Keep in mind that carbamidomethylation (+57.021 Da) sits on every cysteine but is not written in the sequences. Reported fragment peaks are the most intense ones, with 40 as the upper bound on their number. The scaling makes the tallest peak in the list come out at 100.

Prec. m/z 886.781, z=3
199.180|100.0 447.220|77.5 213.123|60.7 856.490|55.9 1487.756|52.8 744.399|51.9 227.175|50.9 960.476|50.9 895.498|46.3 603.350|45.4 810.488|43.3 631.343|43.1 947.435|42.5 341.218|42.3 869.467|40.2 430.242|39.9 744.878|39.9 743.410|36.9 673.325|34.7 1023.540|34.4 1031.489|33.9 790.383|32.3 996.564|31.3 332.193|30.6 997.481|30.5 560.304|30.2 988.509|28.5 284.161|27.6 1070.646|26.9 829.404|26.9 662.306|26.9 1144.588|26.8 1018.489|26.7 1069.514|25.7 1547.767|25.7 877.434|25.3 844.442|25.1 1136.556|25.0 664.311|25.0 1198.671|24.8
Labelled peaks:
430.242	y4
743.410	y7
856.490	y8
1198.671	y11
869.467	b8
1023.540	b10-H2O
Best match: VFHPTSSLATACGMQTLIDVVGPTR (0.60)

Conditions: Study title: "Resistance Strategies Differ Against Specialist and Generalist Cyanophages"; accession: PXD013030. Recorded for this sample: organism: Synechococcus; treatment: uninfected. Digestion: trypsin. The instrument was Q Exactive, and the fragmentation method was HCD.